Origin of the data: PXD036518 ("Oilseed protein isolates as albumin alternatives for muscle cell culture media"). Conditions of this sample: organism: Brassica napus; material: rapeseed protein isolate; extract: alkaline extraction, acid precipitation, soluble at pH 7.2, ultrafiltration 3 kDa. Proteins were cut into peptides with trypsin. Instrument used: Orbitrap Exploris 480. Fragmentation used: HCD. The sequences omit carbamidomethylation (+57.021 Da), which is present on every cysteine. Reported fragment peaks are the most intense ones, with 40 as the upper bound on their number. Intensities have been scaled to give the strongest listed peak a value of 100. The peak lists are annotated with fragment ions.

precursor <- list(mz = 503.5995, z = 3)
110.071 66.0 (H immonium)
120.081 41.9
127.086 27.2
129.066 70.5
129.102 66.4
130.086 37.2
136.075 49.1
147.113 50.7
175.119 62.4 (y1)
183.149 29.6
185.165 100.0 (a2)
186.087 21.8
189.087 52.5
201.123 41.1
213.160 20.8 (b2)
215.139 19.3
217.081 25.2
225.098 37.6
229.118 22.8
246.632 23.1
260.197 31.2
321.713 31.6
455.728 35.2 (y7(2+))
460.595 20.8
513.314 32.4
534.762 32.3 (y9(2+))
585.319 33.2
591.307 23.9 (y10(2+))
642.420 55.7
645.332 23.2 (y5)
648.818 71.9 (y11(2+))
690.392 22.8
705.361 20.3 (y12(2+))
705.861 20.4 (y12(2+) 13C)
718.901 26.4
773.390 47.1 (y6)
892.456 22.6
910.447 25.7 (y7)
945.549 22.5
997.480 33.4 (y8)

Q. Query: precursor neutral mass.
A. Result 1507.777 Da; calc: (m/z − 1.00728) × 3.

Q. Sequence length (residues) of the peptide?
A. Residues: 13.

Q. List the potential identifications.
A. VLDLASHQNQLDR
P(correct): 99%

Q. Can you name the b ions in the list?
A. b2.

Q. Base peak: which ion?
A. The peak at m/z 185.165 is assigned to a2, which represents the first 2 residues (VL), charge 1+, minus CO.

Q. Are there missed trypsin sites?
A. Count: 0.